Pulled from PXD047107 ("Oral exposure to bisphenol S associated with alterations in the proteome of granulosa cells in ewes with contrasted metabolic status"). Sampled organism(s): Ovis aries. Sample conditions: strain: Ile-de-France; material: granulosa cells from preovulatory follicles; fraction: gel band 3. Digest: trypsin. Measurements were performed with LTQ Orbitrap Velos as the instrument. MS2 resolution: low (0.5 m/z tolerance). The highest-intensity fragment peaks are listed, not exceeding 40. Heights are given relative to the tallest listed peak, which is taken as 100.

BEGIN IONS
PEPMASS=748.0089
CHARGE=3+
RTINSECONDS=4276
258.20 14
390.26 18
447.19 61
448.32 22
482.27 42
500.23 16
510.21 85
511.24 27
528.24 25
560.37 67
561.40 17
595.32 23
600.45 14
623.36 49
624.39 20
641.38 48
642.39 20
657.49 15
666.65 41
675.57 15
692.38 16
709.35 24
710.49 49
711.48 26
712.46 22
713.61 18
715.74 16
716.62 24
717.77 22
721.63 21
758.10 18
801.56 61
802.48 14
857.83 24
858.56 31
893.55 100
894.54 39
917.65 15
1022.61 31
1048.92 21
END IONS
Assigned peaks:
* 390.26 = y3
* 447.19 = y4
* 560.37 = y5
* 893.55 = y7
* 709.35 = y12 2+
* 758.10 = y13 2+
* 801.56 = y14 2+
* 857.83 = y15 2+
* 528.24 = b5
* 641.38 = b6
* 675.57 = b13 2+
* 258.20 = y2-H2O
* 917.65 = y16-H2O 2+
* 623.36 = b6-H2O
* 500.23 = a5
* 448.32 = y4 13C
* 561.40 = y5 13C
* 624.39 = b6-H2O 13C
* 642.39 = b6 13C
* 894.54 = y7 13C
First choice: EGFGHLSPTGNTEFWLGNEK plus a sodium ion in place of a proton (+21.982 Da), site not determined
ID confidence: 40%
Measured neutral mass: 2241.005 Da